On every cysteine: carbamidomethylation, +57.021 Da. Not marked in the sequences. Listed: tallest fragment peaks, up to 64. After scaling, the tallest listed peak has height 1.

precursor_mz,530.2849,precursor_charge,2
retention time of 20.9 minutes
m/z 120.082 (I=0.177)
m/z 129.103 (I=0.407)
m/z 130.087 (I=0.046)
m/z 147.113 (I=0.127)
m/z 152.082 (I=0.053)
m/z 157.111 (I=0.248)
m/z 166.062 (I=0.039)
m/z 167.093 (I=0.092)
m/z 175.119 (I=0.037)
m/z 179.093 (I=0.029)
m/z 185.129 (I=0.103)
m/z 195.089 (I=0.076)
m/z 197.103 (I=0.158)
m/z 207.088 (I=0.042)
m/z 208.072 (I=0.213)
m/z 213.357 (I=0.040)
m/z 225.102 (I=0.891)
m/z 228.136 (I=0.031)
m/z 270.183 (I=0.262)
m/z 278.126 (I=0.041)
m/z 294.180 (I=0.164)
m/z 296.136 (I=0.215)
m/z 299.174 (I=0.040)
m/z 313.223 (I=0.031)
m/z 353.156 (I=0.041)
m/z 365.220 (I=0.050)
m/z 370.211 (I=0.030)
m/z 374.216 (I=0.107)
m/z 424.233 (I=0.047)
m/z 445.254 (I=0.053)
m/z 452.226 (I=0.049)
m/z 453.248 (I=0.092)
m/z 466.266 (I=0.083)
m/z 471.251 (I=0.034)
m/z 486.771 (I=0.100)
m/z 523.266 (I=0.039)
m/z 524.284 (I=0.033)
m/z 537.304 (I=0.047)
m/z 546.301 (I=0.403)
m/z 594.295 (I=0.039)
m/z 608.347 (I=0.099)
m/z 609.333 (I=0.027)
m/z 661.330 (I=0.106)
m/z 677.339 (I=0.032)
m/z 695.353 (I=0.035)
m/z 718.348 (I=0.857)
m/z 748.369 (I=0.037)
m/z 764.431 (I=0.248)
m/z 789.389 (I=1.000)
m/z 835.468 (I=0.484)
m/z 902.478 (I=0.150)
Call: SHAGVAATAFK
Conf.: very high
Modifications: none
Chemical formula: C47H74N14O14
Monoisotopic mass: 1058.5509 Da
Share of listed intensity explained: 48%
Source protein: Aspartokinase (BruAb1_1850, Q57B20)
Species: Brucella abortus
Stretches of unproven order: none
Identified fragments:
ion	m/z
imm F	120.082
y(1)-H2O	129.103
y(1)-NH3	130.087
y(1)	147.113
a(2)	197.103
b(2)-H2O	207.088
b(2)	225.102
internal AGV	228.136
b(3)-H2O	278.126
y(2)	294.180
b(3)	296.136
internal AGVA	299.174
b(4)	353.156
y(3)	365.220
a(5)	424.233
b(5)	452.226
y(4)	466.266
y(10)²⁺	486.771
b(6)	523.266
y(5)	537.304
b(7)	594.295
y(6)	608.347
b(8)-H2O	677.339
b(8)	695.353
b(9)-H2O	748.369
y(8)	764.431
y(9)	835.468

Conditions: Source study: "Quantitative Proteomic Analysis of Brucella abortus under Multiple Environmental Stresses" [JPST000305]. Source organism: Brucella abortus. Brucella abortus was exposed for 3 h to seven single stresses (serum, nutrient starvation, acid/heat/salt/osmotic, peroxide/nitric oxide, oxygen deficiency, iron limitation, polymyxin B) and a combined multi-stress, then compared with a control grown in tryptic soy broth. Label-free proteomics quantified the proteome changes, with two biological and two technical replicates per condition. The sample: strain: 104-M; material: cells. Cleaved with trypsin. Instrument used: Q Exactive.